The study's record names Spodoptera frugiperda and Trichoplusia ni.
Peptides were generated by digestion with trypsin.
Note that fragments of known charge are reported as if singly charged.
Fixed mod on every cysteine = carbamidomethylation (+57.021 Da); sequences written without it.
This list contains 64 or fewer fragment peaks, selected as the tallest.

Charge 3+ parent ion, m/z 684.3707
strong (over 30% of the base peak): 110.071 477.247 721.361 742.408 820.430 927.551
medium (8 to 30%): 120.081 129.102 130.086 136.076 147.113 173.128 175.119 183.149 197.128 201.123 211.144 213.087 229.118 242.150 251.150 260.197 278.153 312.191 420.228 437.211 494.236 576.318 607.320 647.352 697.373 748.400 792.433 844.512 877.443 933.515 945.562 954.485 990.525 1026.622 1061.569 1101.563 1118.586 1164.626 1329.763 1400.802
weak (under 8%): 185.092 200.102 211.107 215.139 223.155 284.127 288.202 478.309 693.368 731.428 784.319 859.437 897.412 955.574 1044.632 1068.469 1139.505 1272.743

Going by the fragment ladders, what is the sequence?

Taking the precursor at m/z 684.3707 with its charge of 3+, we get a neutral mass of 2050.090 Da.

y-ion ladder, read starting at the C-terminus, from H2O plus a proton (19.018):
y1 147.113: +128.095 = K
y2 278.153: +131.040 = M
y4 420.228: +142.075 = possibly A + A
y5 477.247: +57.019 = G
y6 576.318: +99.071 = V
y7 647.352: +71.034 = A
y8 748.400: +101.048 = T
y9 877.443: +129.043 = E
y10 990.525: +113.082 = L/I
y11 1118.586: +128.061 = Q
Mass difference, last y ion to MH+: 932.51 = a stretch of undetermined residues

Stepping through the b ions from the N-terminus, beginning from a proton (1.007):
b2 251.150: +250.143 = a gap that could be H + L/I
b(n) 437.211: +186.061 = a gap that could be W, or A + D, or E + G
b(n) 494.236: +57.025 = G
b(n) 607.320: +113.084 = L/I
b(n) 721.361: +114.041 = N
b(n) 820.430: +99.069 = V
b(n) 933.515: +113.085 = L/I
b(n) 1061.569: +128.054 = Q

The steps fix [250.143 Da][186.061 Da]GLNVLQLETAVG[142.075 Da]MK, where a mass stands for residues that they leave open. L is written for L/I.

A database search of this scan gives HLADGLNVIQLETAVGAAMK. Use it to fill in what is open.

- HL: calculated 250.143, observed 250.143
- AD: calculated 186.064, observed 186.061
- AA: calculated 142.074, observed 142.075
Peptide mass: 2050.088 Da (calculated).

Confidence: near certain, 99%
Annotated peaks:
110.071 → imm H
129.102 → y1-H2O
130.086 → y1-NH3
147.113 → y1
200.102 → int. GAA
223.155 → a2
242.150 → int. IQ
251.150 → b2
278.153 → y2
420.228 → y4
437.211 → b4
477.247 → y5
494.236 → b5
576.318 → y6
607.320 → b6
647.352 → y7
693.368 → a7
721.361 → b7
748.400 → y8
792.433 → a8
820.430 → b8
859.437 → y9-H2O
877.443 → y9
933.515 → b9
990.525 → y10
1061.569 → b10
1101.563 → y11-NH3
1118.586 → y11